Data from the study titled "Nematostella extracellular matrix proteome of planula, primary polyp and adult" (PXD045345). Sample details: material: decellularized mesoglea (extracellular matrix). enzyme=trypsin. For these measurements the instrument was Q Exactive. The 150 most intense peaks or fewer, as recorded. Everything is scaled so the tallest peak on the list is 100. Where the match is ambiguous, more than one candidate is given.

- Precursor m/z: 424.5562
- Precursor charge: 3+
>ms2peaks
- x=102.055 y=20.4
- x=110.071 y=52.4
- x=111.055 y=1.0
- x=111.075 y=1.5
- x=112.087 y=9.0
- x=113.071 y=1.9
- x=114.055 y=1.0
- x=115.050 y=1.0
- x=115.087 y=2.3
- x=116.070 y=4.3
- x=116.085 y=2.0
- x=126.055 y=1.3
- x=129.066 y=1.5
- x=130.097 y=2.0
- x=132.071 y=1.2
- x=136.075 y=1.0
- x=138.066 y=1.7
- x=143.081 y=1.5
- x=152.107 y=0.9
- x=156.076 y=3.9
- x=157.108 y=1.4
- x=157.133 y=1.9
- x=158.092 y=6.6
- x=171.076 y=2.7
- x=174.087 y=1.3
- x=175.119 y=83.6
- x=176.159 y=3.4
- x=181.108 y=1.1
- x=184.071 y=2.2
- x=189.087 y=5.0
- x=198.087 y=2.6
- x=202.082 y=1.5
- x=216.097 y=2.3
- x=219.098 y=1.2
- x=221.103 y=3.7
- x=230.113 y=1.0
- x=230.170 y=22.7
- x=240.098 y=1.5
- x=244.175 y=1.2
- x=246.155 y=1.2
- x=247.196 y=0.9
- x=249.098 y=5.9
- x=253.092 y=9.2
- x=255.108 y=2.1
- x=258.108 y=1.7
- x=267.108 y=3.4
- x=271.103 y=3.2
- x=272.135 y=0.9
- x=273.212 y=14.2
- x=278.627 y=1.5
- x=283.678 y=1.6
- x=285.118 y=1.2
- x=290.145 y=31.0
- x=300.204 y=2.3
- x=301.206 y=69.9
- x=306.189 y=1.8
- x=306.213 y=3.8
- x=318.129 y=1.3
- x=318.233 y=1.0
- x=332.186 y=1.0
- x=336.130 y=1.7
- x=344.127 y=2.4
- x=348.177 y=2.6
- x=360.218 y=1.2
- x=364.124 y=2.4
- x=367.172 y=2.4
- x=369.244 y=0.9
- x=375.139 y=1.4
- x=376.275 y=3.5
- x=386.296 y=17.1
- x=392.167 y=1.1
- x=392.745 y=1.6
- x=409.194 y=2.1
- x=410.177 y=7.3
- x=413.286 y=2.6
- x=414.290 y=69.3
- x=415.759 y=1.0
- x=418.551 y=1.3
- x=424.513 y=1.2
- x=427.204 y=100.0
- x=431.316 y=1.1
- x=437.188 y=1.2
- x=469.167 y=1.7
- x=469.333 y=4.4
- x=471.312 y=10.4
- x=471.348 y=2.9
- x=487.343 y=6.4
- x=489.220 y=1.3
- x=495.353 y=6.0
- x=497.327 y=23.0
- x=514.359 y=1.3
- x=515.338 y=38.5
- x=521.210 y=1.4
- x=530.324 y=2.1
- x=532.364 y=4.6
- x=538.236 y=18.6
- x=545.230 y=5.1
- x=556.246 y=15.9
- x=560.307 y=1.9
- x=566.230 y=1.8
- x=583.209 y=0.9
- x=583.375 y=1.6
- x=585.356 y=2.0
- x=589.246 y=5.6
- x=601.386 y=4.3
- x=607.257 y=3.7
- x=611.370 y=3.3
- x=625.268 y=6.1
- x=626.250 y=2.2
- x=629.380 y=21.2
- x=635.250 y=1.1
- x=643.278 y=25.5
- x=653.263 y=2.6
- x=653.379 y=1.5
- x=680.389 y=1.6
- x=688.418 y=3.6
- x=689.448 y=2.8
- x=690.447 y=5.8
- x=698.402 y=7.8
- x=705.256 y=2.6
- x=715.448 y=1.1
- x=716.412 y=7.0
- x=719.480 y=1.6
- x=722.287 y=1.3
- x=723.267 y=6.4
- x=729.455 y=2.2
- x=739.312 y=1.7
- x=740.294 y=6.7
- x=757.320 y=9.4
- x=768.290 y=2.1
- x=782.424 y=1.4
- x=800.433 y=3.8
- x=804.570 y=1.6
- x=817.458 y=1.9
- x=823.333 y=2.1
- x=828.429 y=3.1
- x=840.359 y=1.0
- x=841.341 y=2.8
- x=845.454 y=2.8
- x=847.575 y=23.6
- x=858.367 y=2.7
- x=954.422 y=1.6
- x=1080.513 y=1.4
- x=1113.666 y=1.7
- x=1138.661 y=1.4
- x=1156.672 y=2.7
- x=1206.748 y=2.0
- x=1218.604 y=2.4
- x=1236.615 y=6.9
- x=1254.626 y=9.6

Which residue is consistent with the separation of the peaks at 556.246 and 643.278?
The gap is 87.032, which matches serine (S), residue mass 87.032.

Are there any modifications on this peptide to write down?
Yes, it has a TMT 6/10/11-plex tag on the N-terminus.

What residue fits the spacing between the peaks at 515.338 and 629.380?
The spacing comes out at 114.042. That corresponds to asparagine (N), residue mass 114.043.

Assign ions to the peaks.
175.119 = y1, 290.145 = y2, 427.204 = y3, 556.246 = y4, 278.627 = y4++, 643.278 = y5, 757.320 = y6, 858.367 = y7, 301.206 = b1, 414.290 = b2, 515.338 = b3, 629.380 = b4, 716.412 = b5, 845.454 = b6, 157.108 = y1-H2O, 158.092 = y1-NH3, 272.135 = y2-H2O, 409.194 = y3-H2O, 410.177 = y3-NH3, 538.236 = y4-H2O, 625.268 = y5-H2O, 626.250 = y5-NH3, 739.312 = y6-H2O, 740.294 = y6-NH3, 840.359 = y7-H2O, 841.341 = y7-NH3, 954.422 = y8-NH3, 497.327 = b3-H2O, 611.370 = b4-H2O, 698.402 = b5-H2O, 828.429 = b6-NH3, 1080.513 = b8-NH3, 273.212 = a1, 386.296 = a2, 487.343 = a3, 601.386 = a4, 688.418 = a5, 817.458 = a6, 418.551 = precursor-H2O+++, 174.087 = internal-NS-CO, 184.071 = internal-NS-H2O, 198.087 = internal-TN-H2O, 202.082 = internal-NS, 216.097 = internal-TN, 249.098 = internal-EH-H2O, 253.092 = internal-HD, 267.108 = internal-EH, 469.167 = internal-SEHD, 102.055 = imm E, 110.071 = imm H, 112.087 = imm R-NH3, 230.170 = cleaved tag, 111.075 = imm H iso1

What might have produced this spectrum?
(+229.16)-ALTNSEHDR
Confidence: 0.99